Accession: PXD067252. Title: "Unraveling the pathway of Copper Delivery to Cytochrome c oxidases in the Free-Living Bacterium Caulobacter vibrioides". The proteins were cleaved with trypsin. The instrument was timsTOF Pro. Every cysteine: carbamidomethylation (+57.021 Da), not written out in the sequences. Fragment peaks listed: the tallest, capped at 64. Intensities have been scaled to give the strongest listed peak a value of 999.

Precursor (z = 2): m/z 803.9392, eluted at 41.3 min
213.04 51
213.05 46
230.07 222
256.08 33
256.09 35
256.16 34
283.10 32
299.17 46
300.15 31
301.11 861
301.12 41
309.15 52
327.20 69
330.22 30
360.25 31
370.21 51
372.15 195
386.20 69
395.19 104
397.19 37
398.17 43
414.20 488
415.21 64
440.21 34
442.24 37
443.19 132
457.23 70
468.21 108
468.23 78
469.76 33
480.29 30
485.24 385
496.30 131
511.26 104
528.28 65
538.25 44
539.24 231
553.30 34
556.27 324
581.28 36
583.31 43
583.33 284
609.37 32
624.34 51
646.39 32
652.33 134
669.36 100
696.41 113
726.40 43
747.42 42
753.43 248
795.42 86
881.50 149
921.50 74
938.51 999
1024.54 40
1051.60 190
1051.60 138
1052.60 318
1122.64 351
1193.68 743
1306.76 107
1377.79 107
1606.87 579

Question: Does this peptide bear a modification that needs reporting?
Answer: No, nothing to report.

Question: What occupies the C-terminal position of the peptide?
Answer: R, that is, arginine.

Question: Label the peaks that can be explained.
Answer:
496.30  y4
583.33  y5 +S
696.41  y6 +L
753.43  y7 +G
881.50  y8 +Q
938.51  y9 +G
469.76  y9^2+
1051.60  y10 +L
1122.64  y11 +A
1193.68  y12 +A
1306.76  y13 +I
1377.79  y14 +A
230.07  b2 +DN
301.11  b3 +A
414.20  b4 +I
485.24  b5 +A
556.27  b6 +A
669.36  b7 +L
1024.54  b11
921.50  y9-NH3
213.05  b2-NH3
283.10  b3-H2O
468.21  b5-NH3
539.24  b6-NH3
652.33  b7-NH3
386.20  a4
528.28  a6
795.42  parent-NH3^2+
1606.87  parent
327.20  internal AIAA
370.21  internal NAIA

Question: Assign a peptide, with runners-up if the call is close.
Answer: {"DNAIAALGQGLSHLAR": "99%"}

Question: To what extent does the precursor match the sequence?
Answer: A theoretical m/z of 803.9366 puts the error at +3.2 ppm.

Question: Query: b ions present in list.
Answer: b2, b3, b4, b5, b6, b7 and b11.